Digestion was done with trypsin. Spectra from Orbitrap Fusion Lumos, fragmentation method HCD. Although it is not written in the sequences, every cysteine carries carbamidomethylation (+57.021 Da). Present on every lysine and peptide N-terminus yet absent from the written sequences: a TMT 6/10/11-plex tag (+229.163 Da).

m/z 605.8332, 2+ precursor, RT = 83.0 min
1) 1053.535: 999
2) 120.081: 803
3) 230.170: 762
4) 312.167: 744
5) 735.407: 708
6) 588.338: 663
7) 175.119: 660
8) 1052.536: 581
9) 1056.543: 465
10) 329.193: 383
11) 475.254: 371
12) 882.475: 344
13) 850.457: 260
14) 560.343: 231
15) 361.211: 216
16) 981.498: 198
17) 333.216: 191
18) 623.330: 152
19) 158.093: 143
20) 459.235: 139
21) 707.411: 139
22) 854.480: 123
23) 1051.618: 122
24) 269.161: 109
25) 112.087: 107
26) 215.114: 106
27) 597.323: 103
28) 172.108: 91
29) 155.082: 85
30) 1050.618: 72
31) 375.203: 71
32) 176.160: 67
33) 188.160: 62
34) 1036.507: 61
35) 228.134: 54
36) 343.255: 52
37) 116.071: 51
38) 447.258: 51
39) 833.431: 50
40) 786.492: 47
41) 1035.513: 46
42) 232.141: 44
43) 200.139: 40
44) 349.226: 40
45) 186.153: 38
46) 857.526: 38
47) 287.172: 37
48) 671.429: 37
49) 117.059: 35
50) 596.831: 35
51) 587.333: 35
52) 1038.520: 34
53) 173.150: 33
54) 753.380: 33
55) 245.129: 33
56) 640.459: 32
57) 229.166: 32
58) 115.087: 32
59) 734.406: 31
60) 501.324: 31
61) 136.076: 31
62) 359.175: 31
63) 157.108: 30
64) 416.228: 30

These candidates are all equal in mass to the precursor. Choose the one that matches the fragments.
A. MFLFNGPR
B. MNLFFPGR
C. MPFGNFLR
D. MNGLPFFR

Option B: MNLFFPGR. Looking at matched b and y ions, we get 5 for A, 11 for B, 4 for C and 4 for D.

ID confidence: firm
Peak labels: immonium F 120.08, cleaved tag 230.17, y5++ 312.17, b4 735.41, b3 588.34, y1 175.12, y3 329.19, b2 475.25, b5 882.48, y7 850.46, a3 560.34, b1 361.21, a1 333.22, y5 623.33, y1-NH3 158.09, y4-NH3 459.24, a4 707.41, a5 854.48, immonium R-NH3 112.09, y2-NH3 215.11, prec-NH3++ 597.32, PG internal 155.08, NLF internal 375.20, NL internal 228.13, a2 447.26, y7-NH3 833.43, y2 232.14, NL-CO internal 200.14, prec-H2O++ 596.83, FP internal 245.13, y1-H2O 157.11